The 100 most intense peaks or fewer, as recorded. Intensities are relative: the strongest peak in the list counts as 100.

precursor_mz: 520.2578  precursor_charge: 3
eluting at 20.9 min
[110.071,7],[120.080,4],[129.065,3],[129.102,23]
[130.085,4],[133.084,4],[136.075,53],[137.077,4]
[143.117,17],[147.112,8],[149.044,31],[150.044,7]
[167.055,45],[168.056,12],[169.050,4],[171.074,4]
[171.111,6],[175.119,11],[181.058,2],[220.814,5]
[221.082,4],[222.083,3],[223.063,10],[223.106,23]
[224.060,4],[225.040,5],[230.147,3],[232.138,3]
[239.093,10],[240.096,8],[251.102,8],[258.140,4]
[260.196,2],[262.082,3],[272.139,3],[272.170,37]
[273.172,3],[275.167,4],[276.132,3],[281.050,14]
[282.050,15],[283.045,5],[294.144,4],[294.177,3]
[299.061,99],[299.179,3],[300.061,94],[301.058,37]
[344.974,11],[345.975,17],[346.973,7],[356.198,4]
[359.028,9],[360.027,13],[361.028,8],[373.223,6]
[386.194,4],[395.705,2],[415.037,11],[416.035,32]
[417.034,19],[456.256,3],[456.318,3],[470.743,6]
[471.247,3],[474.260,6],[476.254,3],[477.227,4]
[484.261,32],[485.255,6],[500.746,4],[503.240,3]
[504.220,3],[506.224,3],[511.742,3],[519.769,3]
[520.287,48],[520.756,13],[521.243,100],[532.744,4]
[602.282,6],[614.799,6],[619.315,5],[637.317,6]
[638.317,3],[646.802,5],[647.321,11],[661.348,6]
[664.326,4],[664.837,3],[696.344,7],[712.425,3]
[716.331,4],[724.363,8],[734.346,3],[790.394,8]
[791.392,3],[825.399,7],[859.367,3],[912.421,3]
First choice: RAAGQYSTSYAQQK - secure
PTMs: none
Formula: C66H103N21O23
Theoretical neutral mass: 1557.7536 Da
Explained intensity: 17%
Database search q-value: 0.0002
Order not shown by the fragments: R1-A3, A11-Q12
Fragment annotation: 129.102: y_1-H2O | 130.085: y_1-NH3 | 136.075: Imm-Y | 137.077: Imm-Y M+1 | 147.112: y_1 | 258.140: y_2-NH3 | 275.167: y_2 | 299.179: b_3 | 356.198: b_4 | 386.194: y_3-NH3 | 474.260: y_4 | 484.261: b_5 | 602.282: y_10++ | 637.317: y_5 | 638.317: y_5 M+1 | 647.321: b_6 | 716.331: b_7-H2O | 724.363: y_6 | 734.346: b_7 | 825.399: y_7 | 912.421: y_8

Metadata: Organism(s): Homo sapiens. Recorded for this sample: strain: HEK293; material: cell lysate; extract: GFP-Trap affinity pull-down. The protein sample was treated with trypsin for digestion. Acquisition details: instrument Q Exactive HF-X, fragmentation HCD.